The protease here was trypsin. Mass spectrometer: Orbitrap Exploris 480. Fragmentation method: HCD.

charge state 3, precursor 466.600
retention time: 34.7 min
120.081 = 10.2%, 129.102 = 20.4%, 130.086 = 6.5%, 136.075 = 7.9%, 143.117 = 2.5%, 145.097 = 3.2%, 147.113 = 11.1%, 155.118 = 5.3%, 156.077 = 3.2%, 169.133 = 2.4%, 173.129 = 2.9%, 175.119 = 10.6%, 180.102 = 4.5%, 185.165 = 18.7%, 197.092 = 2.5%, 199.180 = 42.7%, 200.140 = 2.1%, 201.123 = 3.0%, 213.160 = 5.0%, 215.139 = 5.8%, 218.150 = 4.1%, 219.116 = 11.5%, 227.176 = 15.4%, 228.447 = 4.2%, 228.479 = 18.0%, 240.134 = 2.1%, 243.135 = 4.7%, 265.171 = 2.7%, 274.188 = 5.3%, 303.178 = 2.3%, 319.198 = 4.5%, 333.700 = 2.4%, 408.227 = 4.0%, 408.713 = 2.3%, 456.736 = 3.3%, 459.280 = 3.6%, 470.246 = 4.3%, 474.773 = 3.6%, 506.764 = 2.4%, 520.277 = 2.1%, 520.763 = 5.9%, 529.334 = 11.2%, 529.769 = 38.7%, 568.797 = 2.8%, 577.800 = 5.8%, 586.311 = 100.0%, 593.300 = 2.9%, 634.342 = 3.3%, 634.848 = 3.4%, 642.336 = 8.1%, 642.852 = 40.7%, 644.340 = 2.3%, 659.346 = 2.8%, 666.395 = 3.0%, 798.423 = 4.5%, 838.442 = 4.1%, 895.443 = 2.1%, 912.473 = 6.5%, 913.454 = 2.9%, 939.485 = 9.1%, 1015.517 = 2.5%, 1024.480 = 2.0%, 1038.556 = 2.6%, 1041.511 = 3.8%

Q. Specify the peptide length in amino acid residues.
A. 12 residues.

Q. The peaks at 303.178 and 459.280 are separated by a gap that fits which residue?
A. That is a gap of 156.102, so it matches arginine (R) (residue mass 156.101).

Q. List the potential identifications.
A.
* ILIENGVAERQR | 99%

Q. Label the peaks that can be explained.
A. y1 = 175.119 | a2 = 199.180 | int IE-CO = 215.139 | b2 = 227.176 | int IE = 243.135 | y2 = 303.178 | y7²⁺ = 408.227 | y8-NH3²⁺ = 456.736 | y3 = 459.280 | y9-H2O²⁺ = 520.763 | y9²⁺ = 529.769 | y10-NH3²⁺ = 577.800 | y10²⁺ = 586.311 | y11-NH3²⁺ = 634.342 | y11-NH3²⁺ isotope = 634.848 | y5-NH3 = 642.336 | y11²⁺ = 642.852 | y7-NH3 = 798.423 | y8-NH3 = 912.473 | y9-NH3 = 1041.511

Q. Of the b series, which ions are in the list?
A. b2.

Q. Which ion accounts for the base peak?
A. The peak at m/z 586.311 is the ion y10²⁺, which here means the last 10 residues (IENGVAERQR), charge 2+.